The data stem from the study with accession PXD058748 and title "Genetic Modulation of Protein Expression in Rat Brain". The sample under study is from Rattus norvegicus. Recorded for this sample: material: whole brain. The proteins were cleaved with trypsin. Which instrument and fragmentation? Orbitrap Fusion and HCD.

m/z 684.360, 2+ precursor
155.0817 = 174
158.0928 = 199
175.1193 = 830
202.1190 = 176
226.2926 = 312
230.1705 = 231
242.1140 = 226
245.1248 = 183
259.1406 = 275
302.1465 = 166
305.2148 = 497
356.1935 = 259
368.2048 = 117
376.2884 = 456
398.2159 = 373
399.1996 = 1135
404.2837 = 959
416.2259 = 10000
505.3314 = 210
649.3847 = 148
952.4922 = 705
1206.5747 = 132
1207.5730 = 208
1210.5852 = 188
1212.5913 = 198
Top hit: [TMTpro]-VTGSTSDPGSR, probability 99%
Formula: C49[13C]7H95N15[15N]2O22
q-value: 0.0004
Measured neutral mass: 1366.705 Da
Order taken from the database: G3-S4, T5-D7, P8-S10
Explained peaks: internal PG = 155.08 | y1-NH3 = 158.09 | y1 = 175.12 | internal PGS = 242.11 | y2-NH3 = 245.12 | y3-NH3 = 302.15 | cleaved tag = 305.21 | a1 = 376.29 | y4-H2O = 398.22 | y4-NH3 = 399.20 | b1 = 404.28 | y4 = 416.23 | b2 = 505.33 | b4 = 649.38 | b7 = 952.49